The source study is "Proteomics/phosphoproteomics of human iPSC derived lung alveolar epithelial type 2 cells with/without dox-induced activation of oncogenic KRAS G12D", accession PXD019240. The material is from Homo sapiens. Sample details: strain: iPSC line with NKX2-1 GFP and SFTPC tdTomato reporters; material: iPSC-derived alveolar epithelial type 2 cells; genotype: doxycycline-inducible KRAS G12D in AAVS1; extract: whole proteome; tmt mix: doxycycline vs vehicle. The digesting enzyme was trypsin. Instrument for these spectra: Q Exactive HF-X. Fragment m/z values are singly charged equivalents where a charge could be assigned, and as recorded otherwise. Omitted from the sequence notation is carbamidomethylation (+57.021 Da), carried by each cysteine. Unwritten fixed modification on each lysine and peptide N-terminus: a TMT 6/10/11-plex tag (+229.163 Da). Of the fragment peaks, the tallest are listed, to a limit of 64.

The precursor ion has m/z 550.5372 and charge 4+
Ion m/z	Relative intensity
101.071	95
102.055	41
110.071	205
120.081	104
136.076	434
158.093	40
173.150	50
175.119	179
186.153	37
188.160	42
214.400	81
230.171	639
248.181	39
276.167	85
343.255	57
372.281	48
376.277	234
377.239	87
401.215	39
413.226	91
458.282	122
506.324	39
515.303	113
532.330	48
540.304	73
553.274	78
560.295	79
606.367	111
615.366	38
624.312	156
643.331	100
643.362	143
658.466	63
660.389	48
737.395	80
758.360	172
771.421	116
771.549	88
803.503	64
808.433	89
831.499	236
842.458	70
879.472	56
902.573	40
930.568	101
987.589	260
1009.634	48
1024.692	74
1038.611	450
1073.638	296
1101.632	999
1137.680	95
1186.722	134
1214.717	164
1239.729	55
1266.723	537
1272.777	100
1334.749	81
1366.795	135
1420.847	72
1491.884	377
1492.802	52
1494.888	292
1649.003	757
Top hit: DKEVGNLYDM[Oxidation]FHTR (99%)
Mods: oxidation on M10 | Formula: C91[13C]8H153N23[15N]2O29S | Monoisotopic mass: 2198.1196 Da | Intensity explained: 45% | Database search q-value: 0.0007 | Protein: Deoxynucleoside triphosphate triphosphohydrolase SAMHD1 (SAMHD1, Q9Y3Z3) | Residues: 353-366 | Protein's organism: Homo sapiens | Precursor neutral mass: 2198.120 Da | Residues whose order the peaks leave open: D1-E3, Y8-D9
Peak annotations:
| m/z | ion |
|---|---|
| 175.119 | y_1 |
| 276.167 | y_2 |
| 413.226 | y_3 |
| 560.295 | y_4 |
| 831.499 | b_3 |
| 930.568 | b_4 |
| 987.589 | b_5 |
| 1101.632 | b_6 |
| 1214.717 | b_7 |
| 1492.802 | b_9 |
| 158.093 | y_1-17 |
| 643.331 | y_5-64 |
| 758.360 | y_6-64 |
| 803.503 | a_3 |
| 902.573 | a_4 |
| 1073.638 | a_6 |
| 1186.722 | a_7 |
| 102.055 | immonium E |
| 110.071 | immonium H |
| 120.081 | immonium F |
| 136.076 | immonium Y |
| 230.171 | whole tag |